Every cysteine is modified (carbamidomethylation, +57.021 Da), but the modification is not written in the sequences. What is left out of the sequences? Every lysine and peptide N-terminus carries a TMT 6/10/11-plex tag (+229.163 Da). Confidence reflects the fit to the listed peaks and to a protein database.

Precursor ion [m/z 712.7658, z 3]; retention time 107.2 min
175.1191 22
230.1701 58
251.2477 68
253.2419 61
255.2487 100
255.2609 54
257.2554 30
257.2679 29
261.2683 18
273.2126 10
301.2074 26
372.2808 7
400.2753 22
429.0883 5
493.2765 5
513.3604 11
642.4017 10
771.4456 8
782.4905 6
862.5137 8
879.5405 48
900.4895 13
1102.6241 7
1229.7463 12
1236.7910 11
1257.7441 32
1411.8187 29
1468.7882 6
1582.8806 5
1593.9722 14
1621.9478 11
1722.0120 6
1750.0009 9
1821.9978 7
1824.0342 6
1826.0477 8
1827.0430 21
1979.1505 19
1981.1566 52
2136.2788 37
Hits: {"AVIEEEKPGPIQIVR": "very high"}
Mods: only the fixed ones; Elemental formula: C91[13C]8H168N22[15N]2O27; Theoretical neutral mass: 2135.2720 Da; Precursor error: +1.7 ppm; Intensity explained: 44%; From protein: Atlastin GTPase 2 (A0A3Q2EGF1); Neutral mass: 2135.276 Da; Order taken from the database: P10-I11, I13-V14
Ions assigned: 175.1191 = y1 | 230.1701 = tag ion | 273.2126 = a1 | 301.2074 = b1 | 372.2808 = a2 | 400.2753 = b2 | 493.2765 = internal-PGPIQ | 513.3604 = b3 | 642.4017 = b4 | 771.4456 = b5 | 782.4905 = y7 | 862.5137 = y8-NH3 | 879.5405 = y8 | 900.4895 = b6 | 1229.7463 = a7 | 1236.7910 = y9 | 1257.7441 = b7 | 1411.8187 = b9 | 1621.9478 = b11 | 1722.0120 = a12 | 1750.0009 = b12 | 2136.2788 = precursor

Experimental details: The specimen is from Cyprinodon variegatus. The sample: run type: fraction series; material: liver; sex: male; TMT mix: 5 ethinyl estradiol 100 ng/L pools and 5 solvent control (DMSO) pools; time: 7 days exposure. The peptides come from proteins digested with trypsin. The instrument in this experiment was LTQ Orbitrap Elite.